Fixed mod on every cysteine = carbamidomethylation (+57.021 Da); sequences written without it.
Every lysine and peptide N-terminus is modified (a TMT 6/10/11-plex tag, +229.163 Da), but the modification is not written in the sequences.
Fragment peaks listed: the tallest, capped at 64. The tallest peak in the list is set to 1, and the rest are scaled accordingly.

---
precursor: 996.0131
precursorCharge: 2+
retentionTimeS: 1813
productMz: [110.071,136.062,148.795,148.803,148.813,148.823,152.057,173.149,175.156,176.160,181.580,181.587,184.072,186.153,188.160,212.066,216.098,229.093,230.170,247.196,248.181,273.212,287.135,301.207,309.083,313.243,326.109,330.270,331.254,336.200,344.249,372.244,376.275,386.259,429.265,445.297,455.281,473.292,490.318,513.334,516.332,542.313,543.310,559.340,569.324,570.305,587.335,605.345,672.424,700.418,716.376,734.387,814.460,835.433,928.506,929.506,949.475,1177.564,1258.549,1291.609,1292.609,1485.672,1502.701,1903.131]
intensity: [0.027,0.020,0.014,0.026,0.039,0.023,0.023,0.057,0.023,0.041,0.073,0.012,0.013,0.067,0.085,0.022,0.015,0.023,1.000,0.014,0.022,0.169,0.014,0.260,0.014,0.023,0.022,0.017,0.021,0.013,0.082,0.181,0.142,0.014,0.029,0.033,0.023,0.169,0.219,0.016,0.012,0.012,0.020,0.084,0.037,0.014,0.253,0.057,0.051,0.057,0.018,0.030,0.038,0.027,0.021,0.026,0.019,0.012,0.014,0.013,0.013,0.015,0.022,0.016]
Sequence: AATNINNNNTEDNK
Confidence in the match: 99%
Close rivals: none close
Calculated monoisotopic mass: 1990.0121 Da; Error: -0.2 ppm; Cleavages seen: 13 of 13; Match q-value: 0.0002; Organism: Plasmodium falciparum
Marked peaks:
- int. TN, 216.098
- int. NN, 229.093
- cleaved tag, 230.170
- a1, 273.212
- int. ATN, 287.135
- b1, 301.207
- a2, 344.249
- b2, 372.244
- y1, 376.275
- a3, 445.297
- b3-18, 455.281
- b3, 473.292
- y2, 490.318
- a4, 559.340
- b4-18, 569.324
- b4-17, 570.305
- b4, 587.335
- y3, 605.345
- a5, 672.424
- b5, 700.418
- y4-18, 716.376
- y4, 734.387
- b6, 814.460
- y5, 835.433
- b7, 928.506
- y6, 949.475
- y8, 1177.564
- y9, 1291.609
- y9 isotope, 1292.609

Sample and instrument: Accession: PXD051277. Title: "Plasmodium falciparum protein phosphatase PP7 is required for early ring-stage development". The sample comes from Plasmodium falciparum 3D7. Recorded for this sample: strain: 3D7 DiCre PP7-HA:loxP; material: schizonts (saponin-lysed parasite pellet); medium: RPMI 1640 with Albumax II in human erythrocytes; extract: SMOAC phosphopeptide enrichment, basic reversed-phase fractionation; tmt channels: vehicle (DMSO) vs rapamycin-induced PP7 disruption, 5 each; fraction: fraction 4. The protease used was trypsin. Instrument: Orbitrap Eclipse, HCD.